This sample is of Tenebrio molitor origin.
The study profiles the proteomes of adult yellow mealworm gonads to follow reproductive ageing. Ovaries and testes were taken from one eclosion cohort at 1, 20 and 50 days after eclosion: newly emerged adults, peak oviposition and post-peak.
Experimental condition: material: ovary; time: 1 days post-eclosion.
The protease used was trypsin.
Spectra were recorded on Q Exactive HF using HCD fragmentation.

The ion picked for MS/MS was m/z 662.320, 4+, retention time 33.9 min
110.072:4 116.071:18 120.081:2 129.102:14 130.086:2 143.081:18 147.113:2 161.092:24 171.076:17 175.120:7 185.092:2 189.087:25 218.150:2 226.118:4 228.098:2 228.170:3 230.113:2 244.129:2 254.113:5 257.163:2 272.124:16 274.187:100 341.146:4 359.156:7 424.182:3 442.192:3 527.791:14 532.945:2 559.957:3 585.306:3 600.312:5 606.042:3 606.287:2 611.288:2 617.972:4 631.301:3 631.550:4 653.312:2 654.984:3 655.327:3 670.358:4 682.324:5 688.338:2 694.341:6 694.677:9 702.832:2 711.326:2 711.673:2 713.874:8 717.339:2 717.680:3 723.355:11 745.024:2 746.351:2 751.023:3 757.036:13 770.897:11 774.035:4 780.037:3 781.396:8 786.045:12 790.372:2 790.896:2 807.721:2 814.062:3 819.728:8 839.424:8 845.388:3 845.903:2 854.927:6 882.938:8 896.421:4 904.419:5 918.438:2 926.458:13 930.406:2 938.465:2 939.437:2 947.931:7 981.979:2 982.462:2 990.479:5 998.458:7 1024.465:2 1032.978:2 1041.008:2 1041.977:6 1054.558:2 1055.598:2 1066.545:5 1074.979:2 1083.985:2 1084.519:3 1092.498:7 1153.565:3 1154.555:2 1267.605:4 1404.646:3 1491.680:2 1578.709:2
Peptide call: STTSTSTQSSHNSGLDVAQRPGGDVR with an M+1 precursor
Match probability: 0.99
Could also be: none
Modified residues: none; Elemental formula: C104H173N37O44; Share of listed intensity explained: 59%; Bonds covered: 17 of 25; From protein: SHSP domain-containing protein (GEV33_008110, A0A8J6HHD5); Neutral mass: 2645.251 Da (M+1 peak); Order taken from the database: S1-T2, G14-L15, V17-R20, P21-D24
Marked peaks:
y1	175.120
y2	274.187
y6	600.312
y10^2+	527.791
y11^2+	585.306
y13^2+	670.358
y14^2+	713.874
y15^2+	770.897
y16^2+	839.424
y16^3+	559.957
y17^2+	882.938
y18^2+	926.458
y18^3+	617.972
y19^2+	990.479
y20^2+	1041.008
y20^3+	694.341
y21^2+	1084.519
y21^3+	723.355
y22^3+	757.036
y23^3+	786.045
y24^3+	819.728
b2	189.087
y2-NH3	257.163
y19-NH3^2+	981.979
b2-H2O	171.076
b3-H2O	272.124
b4-H2O	359.156
a2	161.092
int TQ	230.113
H immonium	110.072
y20^3+ M+1	694.677